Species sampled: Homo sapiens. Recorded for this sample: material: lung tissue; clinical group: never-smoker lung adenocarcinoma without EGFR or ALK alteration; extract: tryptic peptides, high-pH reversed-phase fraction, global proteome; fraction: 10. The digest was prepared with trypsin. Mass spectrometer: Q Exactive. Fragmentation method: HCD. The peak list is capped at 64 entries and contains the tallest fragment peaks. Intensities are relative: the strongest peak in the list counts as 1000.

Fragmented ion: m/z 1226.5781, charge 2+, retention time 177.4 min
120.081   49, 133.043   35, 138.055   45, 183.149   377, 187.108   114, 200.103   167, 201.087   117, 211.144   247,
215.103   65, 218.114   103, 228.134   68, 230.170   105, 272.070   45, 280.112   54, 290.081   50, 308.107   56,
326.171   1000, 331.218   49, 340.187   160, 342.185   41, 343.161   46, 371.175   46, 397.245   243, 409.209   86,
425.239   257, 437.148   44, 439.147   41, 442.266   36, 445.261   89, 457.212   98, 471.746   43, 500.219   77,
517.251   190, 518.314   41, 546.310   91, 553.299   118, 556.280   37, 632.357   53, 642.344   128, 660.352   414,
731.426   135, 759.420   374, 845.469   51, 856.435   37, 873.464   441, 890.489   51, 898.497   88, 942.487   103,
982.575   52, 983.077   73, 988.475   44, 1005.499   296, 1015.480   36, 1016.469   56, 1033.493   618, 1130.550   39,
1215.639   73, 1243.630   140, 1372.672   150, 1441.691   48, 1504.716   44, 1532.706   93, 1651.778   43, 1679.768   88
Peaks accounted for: y2 +QA = 218.114, y6 = 642.344, b1 +[+229.1629]-T = 331.218, b2 +N = 445.261, b3 +T = 546.310, b4 +N = 660.352, b5 +V = 759.420, b6 +N = 873.464, b7 +C[+57.0215] = 1033.493, b8 +P = 1130.550, b9 +I = 1243.630, b10 +E = 1372.672, b11 +C[+57.0215] = 1532.706, b12 +F = 1679.768, y2-H2O = 200.103, y2-NH3 = 201.087, b6-NH3 = 856.435, b7-H2O = 1015.480, b7-NH3 = 1016.469, a3 = 518.314, a4 = 632.357, a5 = 731.426, a6 = 845.469, a7 = 1005.499, a9 = 1215.639, a11 = 1504.716, a12 = 1651.778, int PLD = 326.171, int PIE = 340.187, int MPL = 342.185, int DVQ = 343.161, int C[+57.0215]PI = 371.175, int PLDV = 425.239, int EC[+57.0215]F = 437.148, int C[+57.0215]FM = 439.147, int MPLD = 457.212, int C[+57.0215]PIE = 500.219, int PLDVQ = 553.299, F immonium = 120.081, C(cam) immonium = 133.043, cleaved tag = 230.170
Proposed sequence: [+229.1629]-TNTNVNC[+57.0215]PIEC[+57.0215]FMPLDVQA, high
PTMs: a TMT 6/10/11-plex tag on the N-terminus, carbamidomethylation on C7 and carbamidomethylation on C11
Protein match: Fibronectin (FN1, P02751)
Protein's organism: Homo sapiens
Peptide ends: one end was not made by the enzyme
Order taken from the database: P14-V17, Q18-A19